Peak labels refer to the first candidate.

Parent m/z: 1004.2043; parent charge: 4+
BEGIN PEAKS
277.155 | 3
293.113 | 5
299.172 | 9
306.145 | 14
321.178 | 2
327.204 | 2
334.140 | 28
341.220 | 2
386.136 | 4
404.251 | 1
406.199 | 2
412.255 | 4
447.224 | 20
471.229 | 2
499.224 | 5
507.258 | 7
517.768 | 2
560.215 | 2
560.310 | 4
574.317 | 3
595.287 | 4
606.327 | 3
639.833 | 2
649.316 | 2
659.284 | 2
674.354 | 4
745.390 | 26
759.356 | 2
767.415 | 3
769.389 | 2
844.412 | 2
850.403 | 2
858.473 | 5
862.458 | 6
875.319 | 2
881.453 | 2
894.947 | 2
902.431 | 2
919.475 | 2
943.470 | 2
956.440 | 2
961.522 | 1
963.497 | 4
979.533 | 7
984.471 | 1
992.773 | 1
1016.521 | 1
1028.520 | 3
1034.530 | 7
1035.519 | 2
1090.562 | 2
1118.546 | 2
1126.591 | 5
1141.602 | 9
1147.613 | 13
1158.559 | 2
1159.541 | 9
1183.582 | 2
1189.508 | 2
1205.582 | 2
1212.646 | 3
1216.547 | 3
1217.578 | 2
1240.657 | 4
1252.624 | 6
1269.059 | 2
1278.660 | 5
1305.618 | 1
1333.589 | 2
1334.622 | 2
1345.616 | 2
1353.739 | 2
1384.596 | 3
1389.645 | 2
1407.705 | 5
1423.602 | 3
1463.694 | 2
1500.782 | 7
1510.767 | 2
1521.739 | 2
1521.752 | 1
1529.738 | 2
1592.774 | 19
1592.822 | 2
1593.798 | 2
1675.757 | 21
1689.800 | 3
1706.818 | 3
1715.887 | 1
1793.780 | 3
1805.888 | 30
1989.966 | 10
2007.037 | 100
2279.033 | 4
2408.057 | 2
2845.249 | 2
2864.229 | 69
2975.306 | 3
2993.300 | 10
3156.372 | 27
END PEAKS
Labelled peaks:
404.25 → y3+
862.46 → y7+
961.52 → y8+
321.18 → y8+++
1090.56 → y9+
1205.58 → y10+
1334.62 → y11+
1463.69 → y12+
1675.76 → y14+
902.43 → y15++
1989.97 → y16+
2279.03 → y18+
2408.06 → y19+
1269.06 → y20++
1333.59 → y21++
2864.23 → y23+
2993.30 → y24+
3156.37 → y25+
334.14 → b2+
447.22 → b3+
560.31 → b4+
674.35 → b5+
745.39 → b6+
858.47 → b7+
1423.60 → y23-H2O++
2975.31 → y24-H2O+
306.15 → a2+
277.16 → int IY
293.11 → int YE
299.17 → int INA
341.22 → int IIN
406.20 → int IYE
412.26 → int IINA
Peptide matches:
#1 (+57.02)-FEIINAIYEPTEEEC(+57.02)EWKPDEEDEVSEELKEK 70%
Observed mass: 4012.788 Da

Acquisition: Organism(s): Mus musculus. Proteolysis: trypsin. The instrument in this experiment was timsTOF. Fragment m/z values are singly charged equivalents where a charge could be assigned, and as recorded otherwise.